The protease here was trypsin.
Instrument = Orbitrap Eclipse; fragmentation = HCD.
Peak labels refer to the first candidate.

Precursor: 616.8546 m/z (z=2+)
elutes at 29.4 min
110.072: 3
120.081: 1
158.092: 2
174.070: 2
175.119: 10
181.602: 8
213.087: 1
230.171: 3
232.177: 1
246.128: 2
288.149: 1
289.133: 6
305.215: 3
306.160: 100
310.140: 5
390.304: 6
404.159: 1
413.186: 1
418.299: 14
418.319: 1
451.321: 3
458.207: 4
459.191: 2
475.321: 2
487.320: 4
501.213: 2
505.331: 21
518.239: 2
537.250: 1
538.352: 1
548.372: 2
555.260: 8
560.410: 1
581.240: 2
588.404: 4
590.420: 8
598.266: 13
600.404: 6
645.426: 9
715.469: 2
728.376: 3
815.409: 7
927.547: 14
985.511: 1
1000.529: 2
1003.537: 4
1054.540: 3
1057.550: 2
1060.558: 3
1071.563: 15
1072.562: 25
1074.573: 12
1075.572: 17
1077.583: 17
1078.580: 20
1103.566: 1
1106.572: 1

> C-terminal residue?
R, that is, arginine.

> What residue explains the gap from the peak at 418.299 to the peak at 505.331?
The two peaks differ by 87.032; this matches serine (S), residue mass 87.032.

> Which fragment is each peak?
175.12 = y1 +R; 306.16 = y2 +M; 518.24 = y4 +PD; 728.38 = y6 +LP; 815.41 = y7 +S; 418.30 = b1 +[+304.2071]-L; 505.33 = b2 +S; 715.47 = b4 +LP; 927.55 = b6 +PD; 158.09 = y1-NH3; 288.15 = y2-H2O; 289.13 = y2-NH3; 404.16 = y3-NH3; 501.21 = y4-NH3; 598.27 = y5-NH3; 487.32 = b2-H2O; 600.40 = b3-H2O; 390.30 = a1; 590.42 = a3; 213.09 = int. PD; 310.14 = int. PPD; 305.22 = tag ion

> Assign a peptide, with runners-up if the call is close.
[+304.2071]-LSLPPDMR
Posterior probability: 98%